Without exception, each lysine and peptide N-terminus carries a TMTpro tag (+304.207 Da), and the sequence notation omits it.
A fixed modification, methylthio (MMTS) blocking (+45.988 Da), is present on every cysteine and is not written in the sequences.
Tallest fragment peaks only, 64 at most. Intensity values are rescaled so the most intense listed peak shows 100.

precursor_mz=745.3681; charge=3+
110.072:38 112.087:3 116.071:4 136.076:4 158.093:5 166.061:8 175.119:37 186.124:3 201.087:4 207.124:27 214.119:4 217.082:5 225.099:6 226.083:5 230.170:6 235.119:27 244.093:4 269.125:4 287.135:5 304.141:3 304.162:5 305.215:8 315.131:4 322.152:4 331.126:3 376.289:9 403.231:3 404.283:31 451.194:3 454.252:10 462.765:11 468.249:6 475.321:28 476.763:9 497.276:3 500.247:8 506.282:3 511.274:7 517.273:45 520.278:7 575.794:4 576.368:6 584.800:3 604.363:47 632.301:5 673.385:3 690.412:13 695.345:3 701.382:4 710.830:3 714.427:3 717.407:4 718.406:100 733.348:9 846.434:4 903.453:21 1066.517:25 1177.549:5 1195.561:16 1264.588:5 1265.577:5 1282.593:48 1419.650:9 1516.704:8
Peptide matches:
#1 VAENPHSEYGLTDNVER, 0.99
PTMs: only the fixed ones | Monoisotopic mass: 2233.0936 Da | Error: -5.0 ppm | Intensity explained: 91% | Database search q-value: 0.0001 | Protein: Protein dpy-30 homolog (DPY30, Q9C005) | Protein's organism: Homo sapiens | Observed mass: 2233.082 Da | Residues whose order the peaks leave open: none
Labelled peaks:
m/z 718.406: b4
m/z 1282.593: y11
m/z 604.363: b3
m/z 517.273: y4
m/z 110.072: H immonium
m/z 175.119: y1
m/z 404.283: b1
m/z 475.321: b2
m/z 207.124: int PH-CO
m/z 235.119: int PH
m/z 1066.517: y9
m/z 903.453: y8
m/z 1195.561: y10
m/z 690.412: a4
m/z 476.763: b6 2+
m/z 1419.650: y12
m/z 733.348: y6
m/z 376.289: a1
m/z 500.247: y4-NH3
m/z 305.215: intact tag
m/z 1516.704: y13
m/z 520.278: b7 2+
m/z 511.274: b7-H2O 2+
m/z 468.249: b6-NH3 2+
m/z 225.099: int HS
m/z 576.368: a3
m/z 287.135: y2-NH3
m/z 632.301: y5
m/z 1264.588: y11-H2O
m/z 226.083: int EN-H2O
m/z 217.082: int SE
m/z 1177.549: y10-H2O
m/z 304.162: y2
m/z 158.093: y1-NH3
m/z 846.434: y7
m/z 315.131: int AEN
m/z 136.076: Y immonium
m/z 575.794: b8-H2O 2+
m/z 701.382: b4-NH3
m/z 322.152: int PHS
m/z 214.119: int NV
m/z 244.093: int EN
m/z 201.087: int AE
m/z 112.087: R-NH3 immonium
m/z 403.231: y3
m/z 304.141: int PHS-H2O
m/z 186.124: int NV-CO
m/z 451.194: int PHSE
m/z 584.800: b8 2+
m/z 331.126: int TDN

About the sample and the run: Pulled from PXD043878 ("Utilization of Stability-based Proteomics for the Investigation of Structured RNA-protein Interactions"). Sample species: Homo sapiens. The sample: strain: LNCaP; material: nuclear lysate. Digest: trypsin. Fragmentation: HCD; instrument: Orbitrap Exploris 480.